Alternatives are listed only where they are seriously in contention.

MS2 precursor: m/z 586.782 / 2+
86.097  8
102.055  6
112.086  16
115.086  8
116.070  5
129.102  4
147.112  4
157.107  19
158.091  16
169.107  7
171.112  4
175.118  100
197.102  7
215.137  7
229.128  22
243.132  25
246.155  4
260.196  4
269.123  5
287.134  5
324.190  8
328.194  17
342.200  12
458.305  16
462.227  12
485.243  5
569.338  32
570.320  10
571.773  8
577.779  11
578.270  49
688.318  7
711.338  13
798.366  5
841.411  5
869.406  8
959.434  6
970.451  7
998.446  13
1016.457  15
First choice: RGPSSPESAER (confidence 99%)
Formula: C46H77N17O19 | Calculated mass: 1171.5582 Da | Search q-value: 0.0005 | Species: Nitrospira moscoviensis | Residues whose order the peaks leave open: P3-S5, P6-E7
Peak annotations:
102.055,Imm-E
112.086,Imm-R-NH3
157.107,y1-H2O+
158.091,y1-NH3+
175.118,y1+
197.102,b2-NH3+
287.134,y2-NH3+
462.227,y4+
485.243,b5+
577.779,parent-H2O++
578.270,parent-NH3++
688.318,y6+
711.338,b7+
798.366,b8+
841.411,a9+
869.406,b9+
959.434,y9+
970.451,a10+
998.446,b10+
1016.457,y10+

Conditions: The sample derives from Nitrospira moscoviensis. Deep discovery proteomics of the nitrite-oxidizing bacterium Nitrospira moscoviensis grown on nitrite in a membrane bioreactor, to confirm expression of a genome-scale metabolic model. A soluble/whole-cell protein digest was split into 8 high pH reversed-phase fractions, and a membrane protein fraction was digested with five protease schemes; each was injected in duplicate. Cleavage enzyme: trypsin. Note that the instrument was Q Exactive.